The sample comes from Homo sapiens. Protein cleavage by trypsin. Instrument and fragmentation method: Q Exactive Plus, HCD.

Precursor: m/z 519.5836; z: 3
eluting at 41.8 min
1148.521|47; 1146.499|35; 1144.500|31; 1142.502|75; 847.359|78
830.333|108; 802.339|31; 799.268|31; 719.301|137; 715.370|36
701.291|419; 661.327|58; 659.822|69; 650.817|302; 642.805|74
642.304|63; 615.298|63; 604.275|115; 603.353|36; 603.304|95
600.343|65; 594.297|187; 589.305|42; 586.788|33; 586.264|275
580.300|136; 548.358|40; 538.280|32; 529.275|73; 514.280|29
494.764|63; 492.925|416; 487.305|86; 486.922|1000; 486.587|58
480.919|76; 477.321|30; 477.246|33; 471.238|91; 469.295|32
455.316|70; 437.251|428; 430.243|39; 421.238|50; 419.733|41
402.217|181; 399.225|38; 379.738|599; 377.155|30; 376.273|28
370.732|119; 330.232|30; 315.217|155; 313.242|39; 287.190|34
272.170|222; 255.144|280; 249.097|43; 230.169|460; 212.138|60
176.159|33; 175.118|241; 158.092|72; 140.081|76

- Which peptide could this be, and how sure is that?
  [TMT6plex]-GDS[Phospho]DDEK[TMT6plex]PR, probability 0.99

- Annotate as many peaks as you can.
  y1-NH3 158.09 | y1 175.12 | whole tag 230.17 | y2-NH3 255.14 | y2 272.17 | b1 287.19 | y3++ 315.22 | y4-H2O++ 370.73 | y4++ 379.74 | b2 402.22 | y5++ 437.25 | internal K[TMT6plex]P 455.32 | internal EK[TMT6plex]-H2O 469.30 | b3-H3PO4 471.24 | p-H3PO4+++ 486.92 | internal EK[TMT6plex] 487.31 | y6++ 494.76 | y7-H3PO4++ 529.28 | b4-H3PO4 586.26 | y8-H3PO4++ 586.79 | b7-H3PO4++ 594.30 | b5-H3PO4 701.29 | b5 799.27 | b6-H3PO4 830.33

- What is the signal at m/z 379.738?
  The peak at m/z 379.738 is y4++: the last 4 residues (EKPR), charge 2+.

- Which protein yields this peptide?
  Apoptotic chromatin condensation inducer in the nucleus (ACIN1, Q9UKV3), residues 214 to 222.

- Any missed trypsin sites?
  Missed sites: 0.